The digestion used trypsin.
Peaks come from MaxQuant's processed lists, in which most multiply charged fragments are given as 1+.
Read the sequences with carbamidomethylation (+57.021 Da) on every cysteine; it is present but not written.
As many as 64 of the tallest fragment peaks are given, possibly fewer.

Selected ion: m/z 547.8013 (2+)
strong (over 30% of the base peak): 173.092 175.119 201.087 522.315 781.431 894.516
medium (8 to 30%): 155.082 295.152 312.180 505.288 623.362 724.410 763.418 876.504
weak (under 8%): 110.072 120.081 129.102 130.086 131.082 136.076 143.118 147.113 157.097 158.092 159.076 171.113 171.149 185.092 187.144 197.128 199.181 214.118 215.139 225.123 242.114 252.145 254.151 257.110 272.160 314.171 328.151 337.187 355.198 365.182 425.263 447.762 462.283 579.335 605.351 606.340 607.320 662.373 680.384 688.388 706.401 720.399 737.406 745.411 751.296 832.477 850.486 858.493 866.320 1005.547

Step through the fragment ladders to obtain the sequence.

The precursor m/z of 547.8013 at charge 2+ translates to a neutral mass of 1093.588 Da.

Reading from the C-terminal end, the y series starts at water plus a proton (19.018):
y1 175.119: +156.101 = R
y2 312.180: +137.061 = H
y3 425.263: +113.083 = L/I
y4 522.315: +97.052 = P
y5 623.362: +101.047 = T
y6 724.410: +101.048 = T
y7 781.431: +57.021 = G
y8 894.516: +113.085 = L/I
From the last y ion to the whole peptide (MH+): 200.08 = a gap, perhaps A + E

b ions read from the N-terminal end; the starting point is a proton (1.007):
b2 201.087: +200.080 = a gap, perhaps A + E
b3 314.171: +113.084 = L/I

Putting the steps together: [gap 200.080]LGTTPLHR. This is not a full sequence. L = Leu or Ile.

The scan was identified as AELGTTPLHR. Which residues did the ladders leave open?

The gap of 200.080 is AE, calculated 200.080.
The whole peptide comes to 1093.588 Da, against 1093.588 measured.

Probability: 0.99
Fragment assignments:
110.072: immonium H
131.082: GT-CO internal
143.118: LG-CO internal
158.092: y(1)-NH3
159.076: GT internal
171.113: LG internal
173.092: a(2)
175.119: y(1)
201.087: b(2)
254.151: LGT-H2O internal
272.160: LGT internal
295.152: y(2)-NH3
312.180: y(2)
314.171: b(3)
425.263: y(3)
447.762: y(8)++
505.288: y(4)-NH3
522.315: y(4)
605.351: y(5)-H2O
606.340: y(5)-NH3
623.362: y(5)
706.401: y(6)-H2O
724.410: y(6)
763.418: y(7)-H2O
781.431: y(7)
876.504: y(8)-H2O
894.516: y(8)
1005.547: y(9)-H2O